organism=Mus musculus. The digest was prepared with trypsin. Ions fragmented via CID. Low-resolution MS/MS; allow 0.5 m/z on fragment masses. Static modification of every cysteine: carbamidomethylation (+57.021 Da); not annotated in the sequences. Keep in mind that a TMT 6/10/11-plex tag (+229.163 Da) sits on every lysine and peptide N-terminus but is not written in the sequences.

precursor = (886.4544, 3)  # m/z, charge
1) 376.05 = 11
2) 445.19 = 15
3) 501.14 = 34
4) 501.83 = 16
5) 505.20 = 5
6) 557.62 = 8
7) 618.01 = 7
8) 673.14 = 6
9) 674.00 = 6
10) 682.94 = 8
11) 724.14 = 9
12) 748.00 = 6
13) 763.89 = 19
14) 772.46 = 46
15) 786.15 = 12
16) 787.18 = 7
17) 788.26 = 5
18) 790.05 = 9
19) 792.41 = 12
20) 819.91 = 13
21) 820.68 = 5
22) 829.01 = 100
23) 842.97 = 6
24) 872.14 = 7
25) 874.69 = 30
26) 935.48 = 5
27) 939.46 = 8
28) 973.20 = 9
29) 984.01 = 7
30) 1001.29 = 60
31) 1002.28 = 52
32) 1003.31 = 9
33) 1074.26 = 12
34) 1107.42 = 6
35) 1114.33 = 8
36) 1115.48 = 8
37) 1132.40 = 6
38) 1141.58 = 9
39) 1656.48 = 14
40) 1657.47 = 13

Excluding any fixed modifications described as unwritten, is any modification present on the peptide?
No, there is none to report.

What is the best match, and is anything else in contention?
SQPMAQDSGPSDLLPNGDLEK
Posterior probability: 99%

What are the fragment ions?
376.05 = y1, 445.19 = b2, 501.14 = y7²⁺, 505.20 = y2, 557.62 = y8²⁺, 618.01 = y3, 673.14 = b4, 763.89 = y12²⁺, 772.46 = b13²⁺, 790.05 = y5, 792.41 = y13²⁺, 819.91 = b14-H2O²⁺, 829.01 = b14²⁺, 872.14 = b6, 984.01 = y17-H2O²⁺, 1001.29 = y7, 1074.26 = b8, 1107.42 = y19²⁺, 1132.40 = b20-H2O²⁺, 1141.58 = b20²⁺, 1656.48 = b14, 1657.47 = b14+i

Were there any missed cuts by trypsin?
No, none.

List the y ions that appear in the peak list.
y1, y2, y3, y5, y7, y8, y12, y13 and y19.